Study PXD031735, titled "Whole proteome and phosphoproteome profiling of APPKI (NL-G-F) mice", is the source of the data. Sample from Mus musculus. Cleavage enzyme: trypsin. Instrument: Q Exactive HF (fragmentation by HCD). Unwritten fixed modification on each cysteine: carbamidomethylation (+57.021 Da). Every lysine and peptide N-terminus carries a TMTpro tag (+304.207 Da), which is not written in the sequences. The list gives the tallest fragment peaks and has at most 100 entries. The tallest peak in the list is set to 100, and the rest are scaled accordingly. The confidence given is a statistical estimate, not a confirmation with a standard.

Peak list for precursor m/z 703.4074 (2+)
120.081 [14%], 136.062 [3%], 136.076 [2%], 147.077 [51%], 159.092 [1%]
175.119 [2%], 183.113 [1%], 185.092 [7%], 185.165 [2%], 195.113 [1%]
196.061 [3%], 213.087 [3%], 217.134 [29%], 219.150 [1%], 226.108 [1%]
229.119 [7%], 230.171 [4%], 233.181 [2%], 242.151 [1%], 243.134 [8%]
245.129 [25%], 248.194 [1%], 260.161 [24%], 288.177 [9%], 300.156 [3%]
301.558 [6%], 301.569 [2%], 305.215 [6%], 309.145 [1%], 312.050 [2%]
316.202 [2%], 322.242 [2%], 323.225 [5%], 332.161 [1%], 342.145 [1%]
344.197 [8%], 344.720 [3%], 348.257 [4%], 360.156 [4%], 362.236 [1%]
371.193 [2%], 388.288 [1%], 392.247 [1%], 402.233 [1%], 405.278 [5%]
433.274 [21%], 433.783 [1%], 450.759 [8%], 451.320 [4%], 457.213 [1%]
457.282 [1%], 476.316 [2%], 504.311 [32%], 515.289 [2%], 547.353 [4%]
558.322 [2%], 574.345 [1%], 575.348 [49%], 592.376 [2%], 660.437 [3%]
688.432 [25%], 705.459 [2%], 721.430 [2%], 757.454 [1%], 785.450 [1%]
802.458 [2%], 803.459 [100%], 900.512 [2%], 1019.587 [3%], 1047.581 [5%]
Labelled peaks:
imm. F	120.08
y1	147.08
int DP-CO	185.09
int DP	213.09
int PF-CO	217.13
int LD	229.12
y2-H2O	242.15
y2-NH3	243.13
int PF	245.13
y2	260.16
int ALD	300.16
intact tag	305.22
int PFV	344.20
int DPF	360.16
int AALD	371.19
a1	405.28
b1	433.27
int PFVL	457.28
a2	476.32
b2	504.31
a3	547.35
b3-NH3	558.32
b3	575.35
a4	660.44
b4	688.43
b5-H2O	785.45
b5	803.46
b6	900.51
a7	1019.59
b7	1047.58
Likeliest peptide: QAALDPFVLQ
Probability: 0.99
Modifications: only the fixed ones; Calculated mass: 1404.7938 Da; Error: +4.6 ppm; Backbone bonds with an ion: 9 of 9; Protein match: Receptor-type tyrosine-protein phosphatase zeta (Ptprz1, B9EKR1); Protein positions: 209-218; Protein's organism: Mus musculus; Neutral mass: 1404.800 Da; Order taken from the database: none